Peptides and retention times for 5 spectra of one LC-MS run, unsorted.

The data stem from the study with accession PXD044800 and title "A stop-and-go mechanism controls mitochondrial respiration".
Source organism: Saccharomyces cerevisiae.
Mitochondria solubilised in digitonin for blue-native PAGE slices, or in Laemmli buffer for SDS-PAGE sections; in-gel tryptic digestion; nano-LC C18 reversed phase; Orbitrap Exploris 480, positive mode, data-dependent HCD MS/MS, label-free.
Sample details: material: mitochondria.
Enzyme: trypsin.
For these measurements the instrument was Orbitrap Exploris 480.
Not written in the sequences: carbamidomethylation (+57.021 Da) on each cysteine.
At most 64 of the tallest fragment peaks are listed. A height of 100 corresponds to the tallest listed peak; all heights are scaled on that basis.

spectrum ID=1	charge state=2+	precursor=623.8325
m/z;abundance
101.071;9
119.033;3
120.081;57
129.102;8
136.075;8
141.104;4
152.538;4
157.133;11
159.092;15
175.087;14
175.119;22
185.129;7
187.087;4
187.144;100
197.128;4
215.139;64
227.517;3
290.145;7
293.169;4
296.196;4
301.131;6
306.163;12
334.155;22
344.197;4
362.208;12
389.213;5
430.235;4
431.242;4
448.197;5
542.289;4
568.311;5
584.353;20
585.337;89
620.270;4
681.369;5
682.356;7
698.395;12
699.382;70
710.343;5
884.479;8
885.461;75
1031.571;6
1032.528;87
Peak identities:
175.119: y1 +R
290.145: y2 +N(deam)
389.213: y3 +V
585.337: y5 +PV
293.169: y5++
699.382: y6 +N
885.461: y7 +W
1032.528: y8 +F
215.139: b2 +TL
362.208: b3 +F
568.311: y5-NH3
682.356: y6-NH3
197.128: b2-H2O
344.197: b3-H2O
187.144: a2
296.196: internal PVV
301.131: internal WN
306.163: internal FW-CO
334.155: internal FW
448.197: internal FWN
120.081: imm F
159.092: imm W
ID: TLFWNPVVN(deam)R [high, 99%]
Eluted at 120.5 min

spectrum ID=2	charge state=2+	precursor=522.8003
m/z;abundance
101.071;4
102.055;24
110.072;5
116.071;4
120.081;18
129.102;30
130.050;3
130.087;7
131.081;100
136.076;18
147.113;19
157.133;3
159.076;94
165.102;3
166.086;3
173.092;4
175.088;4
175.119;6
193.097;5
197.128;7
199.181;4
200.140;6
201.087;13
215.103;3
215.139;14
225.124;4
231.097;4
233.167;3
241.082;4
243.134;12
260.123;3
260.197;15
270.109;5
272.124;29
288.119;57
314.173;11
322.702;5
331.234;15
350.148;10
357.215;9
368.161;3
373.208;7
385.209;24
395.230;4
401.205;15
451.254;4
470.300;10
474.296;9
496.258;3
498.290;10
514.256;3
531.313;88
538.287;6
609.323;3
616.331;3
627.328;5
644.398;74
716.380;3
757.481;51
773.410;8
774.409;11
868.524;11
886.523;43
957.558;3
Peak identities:
147.113: y1 +K
260.197: y2 +I
331.234: y3 +A
474.296: y4 +E(me)
531.313: y5 +G
644.398: y6 +I
322.702: y6++
757.481: y7 +L
886.523: y8 +E
957.558: y9 +A
159.076: b2 +SA
288.119: b3 +E
401.205: b4 +L
129.102: y1-H2O
130.087: y1-NH3
270.109: b3-H2O
131.081: a2
260.123: a3
373.208: a4
173.092: internal AE-CO
201.087: internal AE
215.103: internal E(me)A
215.139: internal EL-CO
225.124: internal EL-H2O
243.134: internal EL
272.124: internal GE(me)A
314.173: internal AEL
385.209: internal IGE(me)A
102.055: imm E
ID: SAELIGE(me)AIK [fairly high, 90%]
Eluted at 89.2 min

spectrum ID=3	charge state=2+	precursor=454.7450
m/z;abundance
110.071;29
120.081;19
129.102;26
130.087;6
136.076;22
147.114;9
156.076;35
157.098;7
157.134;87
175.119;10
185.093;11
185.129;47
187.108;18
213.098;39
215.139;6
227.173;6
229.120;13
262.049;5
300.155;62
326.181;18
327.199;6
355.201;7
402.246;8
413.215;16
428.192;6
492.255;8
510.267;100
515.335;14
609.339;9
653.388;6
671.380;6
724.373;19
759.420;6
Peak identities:
156.076: y1 +H
213.098: y2 +G
326.181: y3 +L
413.215: y4 +S
510.267: y5 +P
609.339: y6 +V
185.129: b2 +AL
300.155: b3 +D
492.255: y5-H2O
157.134: a2
157.098: internal PS-CO
185.093: internal PS
229.120: internal LD
110.071: imm H
ID: ALDVPSLGH [high, 99%]
Eluted at 85.5 min

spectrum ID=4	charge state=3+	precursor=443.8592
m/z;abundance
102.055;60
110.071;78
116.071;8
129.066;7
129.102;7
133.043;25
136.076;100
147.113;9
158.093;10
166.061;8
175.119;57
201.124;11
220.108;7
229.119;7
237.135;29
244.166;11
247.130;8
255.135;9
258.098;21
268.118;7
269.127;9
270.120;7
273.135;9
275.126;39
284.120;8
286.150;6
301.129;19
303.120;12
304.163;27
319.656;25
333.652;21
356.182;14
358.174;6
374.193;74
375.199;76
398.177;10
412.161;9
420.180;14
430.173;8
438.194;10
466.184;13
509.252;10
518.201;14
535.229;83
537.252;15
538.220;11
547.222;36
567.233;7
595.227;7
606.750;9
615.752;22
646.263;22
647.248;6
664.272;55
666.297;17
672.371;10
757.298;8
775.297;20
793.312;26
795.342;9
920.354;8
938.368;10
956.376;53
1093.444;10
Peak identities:
175.119: y1 +R
304.163: y2 +E
375.199: y3 +A
535.229: y4 +C
268.118: y4++
664.272: y5 +E
793.312: y6 +E
956.376: y7 +Y
1093.444: y8 +H
547.222: y8++
615.752: y9++ +H
237.135: b2 +VH
374.193: b3 +H
537.252: b4 +Y
666.297: b5 +E
333.652: b5++
795.342: b6 +E
398.177: b6++
158.093: y1-NH3
286.150: y2-H2O
358.174: y3-NH3
518.201: y4-NH3
646.263: y5-H2O
647.248: y5-NH3
775.297: y6-H2O
938.368: y7-H2O
538.220: y8-H2O++
606.750: y9-H2O++
356.182: b3-H2O
247.130: internal HH-CO
273.135: internal HY-CO
275.126: internal HH
301.129: internal HY
412.161: internal HYE-H2O
430.173: internal HYE
567.233: internal HHYE
102.055: imm E
110.071: imm H
133.043: imm C(cam)
136.076: imm Y
ID: VHHYEECAER [high, 99%]
Eluted at 44.0 min

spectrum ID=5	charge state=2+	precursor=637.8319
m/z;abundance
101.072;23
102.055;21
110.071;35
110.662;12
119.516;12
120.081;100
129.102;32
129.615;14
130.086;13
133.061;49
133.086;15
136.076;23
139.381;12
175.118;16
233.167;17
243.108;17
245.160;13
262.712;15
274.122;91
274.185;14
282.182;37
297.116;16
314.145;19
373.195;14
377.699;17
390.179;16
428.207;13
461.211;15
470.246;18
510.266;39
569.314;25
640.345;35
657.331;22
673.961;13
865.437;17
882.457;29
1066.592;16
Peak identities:
133.061: y1 +N
274.122: b2 +LC
373.195: b3 +V
470.246: b4 +P
569.314: b5 +V
640.345: b6 +A
882.457: b8 +NQ
865.437: b8-NH3
243.108: internal NQ
314.145: internal ANQ
390.179: internal NQF
510.266: internal PVANQ
101.072: imm Q
120.081: imm F
ID: LCVPVANQFIN [high, 99%]
Eluted at 118.2 min